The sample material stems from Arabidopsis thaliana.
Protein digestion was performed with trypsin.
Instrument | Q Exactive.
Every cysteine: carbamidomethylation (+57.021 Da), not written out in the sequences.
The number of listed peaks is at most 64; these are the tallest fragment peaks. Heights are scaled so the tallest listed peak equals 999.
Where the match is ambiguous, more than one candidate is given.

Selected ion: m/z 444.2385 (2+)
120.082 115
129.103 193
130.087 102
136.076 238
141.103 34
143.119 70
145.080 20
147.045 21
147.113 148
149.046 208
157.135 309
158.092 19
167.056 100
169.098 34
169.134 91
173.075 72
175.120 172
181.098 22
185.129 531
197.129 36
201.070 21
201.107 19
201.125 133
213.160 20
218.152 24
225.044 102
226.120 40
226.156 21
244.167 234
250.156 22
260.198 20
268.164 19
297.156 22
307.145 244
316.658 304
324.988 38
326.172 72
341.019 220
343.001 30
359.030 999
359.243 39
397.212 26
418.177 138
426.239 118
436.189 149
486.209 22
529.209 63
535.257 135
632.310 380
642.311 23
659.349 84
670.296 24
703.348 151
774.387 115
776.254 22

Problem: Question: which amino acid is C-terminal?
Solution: K (lysine).

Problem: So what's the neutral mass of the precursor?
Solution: By the relation M = (m/z − 1.00728) × 2, M is 886.462 Da.

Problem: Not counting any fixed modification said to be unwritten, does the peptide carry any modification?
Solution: No, nothing to report.

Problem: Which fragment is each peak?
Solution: y1-H2O at 129.103, y1-NH3 at 130.087, int AP-CO at 141.103, y1 at 147.113, a2 at 157.135, int AP at 169.098, int PV-CO at 169.134, b2 at 185.129, int PV at 197.129, y2 at 307.145, y5 2+ at 316.658, int PVE at 326.172, int APVE at 397.212, y3-H2O at 418.177, y3 at 436.189, y4 at 535.257, y5 at 632.310, y6 at 703.348, y7 at 774.387

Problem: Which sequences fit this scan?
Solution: {"LAAPVECK": 0.99}